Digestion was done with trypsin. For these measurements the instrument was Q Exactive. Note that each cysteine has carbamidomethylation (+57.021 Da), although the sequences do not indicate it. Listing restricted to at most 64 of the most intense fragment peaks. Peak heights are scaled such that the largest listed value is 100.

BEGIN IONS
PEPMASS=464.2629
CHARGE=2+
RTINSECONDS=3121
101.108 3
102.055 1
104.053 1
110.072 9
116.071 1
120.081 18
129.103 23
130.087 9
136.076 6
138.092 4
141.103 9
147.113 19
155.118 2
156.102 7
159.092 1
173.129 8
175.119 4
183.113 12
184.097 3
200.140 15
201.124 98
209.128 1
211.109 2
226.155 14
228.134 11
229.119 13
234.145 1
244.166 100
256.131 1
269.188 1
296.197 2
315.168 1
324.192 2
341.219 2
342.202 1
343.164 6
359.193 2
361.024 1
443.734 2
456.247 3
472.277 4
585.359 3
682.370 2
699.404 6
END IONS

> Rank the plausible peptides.
1) DLNLLDPK: 0.99

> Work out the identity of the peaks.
{"101.11": "imm(K)", "129.10": "y(1)-H2O", "130.09": "y(1)-NH3", "147.11": "y(1)", "200.14": "int LN-CO", "201.12": "a(2)", "211.11": "b(2)-H2O", "226.16": "y(2)-H2O", "228.13": "int LN", "229.12": "b(2)", "244.17": "y(2)", "315.17": "a(3)", "341.22": "int LNL", "342.20": "int LLD", "343.16": "b(3)", "359.19": "y(3)", "456.25": "b(4)", "472.28": "y(4)", "585.36": "y(5)", "699.40": "y(6)"}

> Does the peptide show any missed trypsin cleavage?
There are none.

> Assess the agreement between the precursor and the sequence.
+4.3 ppm, based on a calculated m/z of 464.2609.

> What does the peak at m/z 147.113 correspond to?
For m/z 147.113, the assignment is y(1): the last residue (K), charge 1+.

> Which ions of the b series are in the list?
b2, b3 and b4.